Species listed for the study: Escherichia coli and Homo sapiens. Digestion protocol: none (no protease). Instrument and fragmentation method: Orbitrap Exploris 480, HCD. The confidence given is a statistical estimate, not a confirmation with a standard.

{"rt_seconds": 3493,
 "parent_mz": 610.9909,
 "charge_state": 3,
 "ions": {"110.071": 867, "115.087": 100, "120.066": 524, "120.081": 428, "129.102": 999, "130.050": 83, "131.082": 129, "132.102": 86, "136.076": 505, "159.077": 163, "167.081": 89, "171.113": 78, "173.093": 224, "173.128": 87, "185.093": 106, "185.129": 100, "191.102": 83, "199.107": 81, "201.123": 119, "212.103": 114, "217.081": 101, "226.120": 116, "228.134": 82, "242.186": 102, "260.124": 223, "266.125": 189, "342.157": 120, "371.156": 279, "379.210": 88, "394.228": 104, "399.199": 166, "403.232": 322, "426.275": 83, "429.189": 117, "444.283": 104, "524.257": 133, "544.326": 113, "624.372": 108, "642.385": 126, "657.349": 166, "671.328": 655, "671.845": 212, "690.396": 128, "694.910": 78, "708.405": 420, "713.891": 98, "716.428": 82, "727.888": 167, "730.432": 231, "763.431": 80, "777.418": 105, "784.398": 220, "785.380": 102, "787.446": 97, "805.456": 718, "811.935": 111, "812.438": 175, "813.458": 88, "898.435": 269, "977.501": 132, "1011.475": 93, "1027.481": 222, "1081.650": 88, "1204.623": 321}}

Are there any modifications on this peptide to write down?
No, none.

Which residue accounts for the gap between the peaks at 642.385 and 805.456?
Observed 163.071, residue mass 163.063, matched to tyrosine (Y).

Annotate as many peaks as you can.
y1 (120.07), y2 (191.10), b2 (242.19), b4 (444.28), b6 (642.39), b7 (805.46), b7++ (403.23), b9 (977.50), b11 (1204.62), b13++ (727.89), b14++ (777.42), y2-H2O (173.09), y3-H2O (260.12), b4-H2O (426.28), b6-H2O (624.37), b7-H2O (787.45), b7-H2O++ (394.23), b15-H2O++ (811.94), b15-NH3++ (812.44), int SA-CO (131.08), int SA (159.08), int TP-CO (171.11), int TP (199.11), int LN (228.13), imm H (110.07), imm Y (136.08)

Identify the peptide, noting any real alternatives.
{"KLTTPTYGDLNHLVSAT": "near certain, 99%"}

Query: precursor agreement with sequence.
Since the calculated m/z is 610.9914, the error works out to -0.8 ppm.

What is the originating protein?
Tubulin beta-4A chain (TUBB4A, P04350, Homo sapiens), residues 216 to 232 (other genes whose proteins hold it: 5).

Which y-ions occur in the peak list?
y1 and y2.